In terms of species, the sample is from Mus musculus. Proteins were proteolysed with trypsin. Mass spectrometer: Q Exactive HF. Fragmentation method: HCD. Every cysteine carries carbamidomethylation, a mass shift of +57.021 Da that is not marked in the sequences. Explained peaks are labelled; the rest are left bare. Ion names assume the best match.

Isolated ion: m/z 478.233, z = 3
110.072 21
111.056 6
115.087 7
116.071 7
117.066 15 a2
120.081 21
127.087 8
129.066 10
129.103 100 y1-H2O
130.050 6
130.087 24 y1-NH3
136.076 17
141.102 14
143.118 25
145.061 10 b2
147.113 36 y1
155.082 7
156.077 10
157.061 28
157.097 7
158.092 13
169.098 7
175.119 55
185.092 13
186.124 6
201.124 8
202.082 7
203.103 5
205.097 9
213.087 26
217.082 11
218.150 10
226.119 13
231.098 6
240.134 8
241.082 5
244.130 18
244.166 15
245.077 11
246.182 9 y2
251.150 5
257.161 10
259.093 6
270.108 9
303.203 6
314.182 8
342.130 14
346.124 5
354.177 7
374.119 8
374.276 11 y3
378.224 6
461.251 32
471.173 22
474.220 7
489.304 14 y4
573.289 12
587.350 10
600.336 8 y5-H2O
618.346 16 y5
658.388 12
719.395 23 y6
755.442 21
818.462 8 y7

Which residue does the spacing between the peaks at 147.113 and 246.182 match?
Peak-to-peak difference 99.069; matches valine (V), residue mass 99.068.

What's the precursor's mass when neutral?
(m/z − 1.00728) × 3 = 1431.677 Da.

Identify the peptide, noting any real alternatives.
{"SGPDEEVTEDKVK": "99%"}

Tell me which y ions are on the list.
y1, y2, y3, y4, y5, y6 and y7.

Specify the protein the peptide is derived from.
Ankyrin-3 (Ank3, G5E8K5), residues 1731 to 1743.